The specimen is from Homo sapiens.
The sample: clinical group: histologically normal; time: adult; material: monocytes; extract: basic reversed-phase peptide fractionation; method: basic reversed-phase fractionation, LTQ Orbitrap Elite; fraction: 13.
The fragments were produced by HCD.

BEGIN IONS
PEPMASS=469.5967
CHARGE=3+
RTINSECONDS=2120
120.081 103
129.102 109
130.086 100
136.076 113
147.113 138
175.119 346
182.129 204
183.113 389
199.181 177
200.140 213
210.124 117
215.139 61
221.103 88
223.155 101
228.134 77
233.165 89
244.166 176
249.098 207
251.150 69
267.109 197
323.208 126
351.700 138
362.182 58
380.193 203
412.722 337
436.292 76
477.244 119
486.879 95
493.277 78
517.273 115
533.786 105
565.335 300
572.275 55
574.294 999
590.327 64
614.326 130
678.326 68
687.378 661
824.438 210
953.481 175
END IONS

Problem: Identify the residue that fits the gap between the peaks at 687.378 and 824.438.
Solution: A difference of 137.060 is observed; it matches histidine (H), residue mass 137.059.

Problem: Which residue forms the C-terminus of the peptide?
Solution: Arginine (R)

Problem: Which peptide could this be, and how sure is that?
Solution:
* QVLIEHIGNLDR (almost certain, 99%)

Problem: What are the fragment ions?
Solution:
| m/z | ion |
|---|---|
| 175.119 | y1 |
| 517.273 | y4 |
| 574.294 | y5 |
| 687.378 | y6 |
| 824.438 | y7 |
| 412.722 | y7++ |
| 953.481 | y8 |
| 477.244 | y8++ |
| 533.786 | y9++ |
| 590.327 | y10++ |
| 228.134 | b2 |
| 210.124 | b2-H2O |
| 323.208 | b3-H2O |
| 436.292 | b4-H2O |
| 565.335 | b5-H2O |
| 351.700 | b6-H2O++ |
| 200.140 | a2 |
| 223.155 | internal HI-CO |
| 249.098 | internal EH-H2O |
| 251.150 | internal HI |
| 267.109 | internal EH |
| 362.182 | internal IEH-H2O |
| 380.193 | internal IEH |
| 493.277 | internal LIEH |

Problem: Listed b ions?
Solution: b2.

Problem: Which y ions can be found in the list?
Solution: y1, y4, y5, y6, y7, y8, y9 and y10.